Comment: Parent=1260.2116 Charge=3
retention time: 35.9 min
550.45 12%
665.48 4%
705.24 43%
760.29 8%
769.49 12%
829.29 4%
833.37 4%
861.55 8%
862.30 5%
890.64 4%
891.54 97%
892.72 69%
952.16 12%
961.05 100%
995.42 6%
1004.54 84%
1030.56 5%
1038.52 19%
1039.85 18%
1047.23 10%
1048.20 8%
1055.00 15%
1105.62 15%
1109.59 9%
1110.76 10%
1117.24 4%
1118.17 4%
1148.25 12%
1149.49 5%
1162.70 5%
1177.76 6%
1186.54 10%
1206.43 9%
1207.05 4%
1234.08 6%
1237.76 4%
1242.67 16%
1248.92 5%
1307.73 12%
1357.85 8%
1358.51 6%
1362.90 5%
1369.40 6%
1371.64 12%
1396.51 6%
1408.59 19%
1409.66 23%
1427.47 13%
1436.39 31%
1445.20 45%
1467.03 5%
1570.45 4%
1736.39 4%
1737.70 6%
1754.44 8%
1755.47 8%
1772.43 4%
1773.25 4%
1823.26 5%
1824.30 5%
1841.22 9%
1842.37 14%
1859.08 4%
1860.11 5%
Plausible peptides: {"(+229.16)-TDS(+79.97)FSSMTSDSDTTSPTGQQPSDAFPEDSSK(+229.16)": "possible, 60%", "(+229.16)-TDSFS(+79.97)SMTSDSDTTSPTGQQPSDAFPEDSSK(+229.16)": "unlikely, 15%", "(+229.16)-TDSFSS(+79.97)MTSDSDTTSPTGQQPSDAFPEDSSK(+229.16)": "unlikely, 10%", "(+229.16)-T(+79.97)DSFSSMTSDSDTTSPTGQQPSDAFPEDSSK(+229.16)": "unlikely, 5%"}
Precursor neutral mass: 3777.613 Da
Peak identities, assuming the first:
550.45  y3
665.48  y4
705.24  y11^2+
760.29  b4
829.29  b5-H2O
861.55  y14^2+
891.54  y6
892.72  y6 iso1
1038.52  y7
1109.59  y8
1162.70  y20^2+
1206.43  y21^2+
1357.85  y24^2+
1408.59  y11
1467.03  y26^2+
1570.45  b12

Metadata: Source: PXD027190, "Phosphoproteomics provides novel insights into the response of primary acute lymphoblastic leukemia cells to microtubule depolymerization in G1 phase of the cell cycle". The biological source of the sample is Homo sapiens. The study asks which protein expression and phosphorylation changes follow microtubule depolymerization by vincristine in G1-phase primary acute lymphoblastic leukemia cells. Elutriated G1 cells were treated with vehicle or vincristine for 12 h, with or without palbociclib pretreatment to block death induction, in biological triplicate and measured by TMT-multiplexed phosphoproteomics and total proteomics. Proteins were digested with trypsin. Run on Orbitrap Fusion Lumos. Low-resolution MS/MS; allow 0.5 m/z on fragment masses.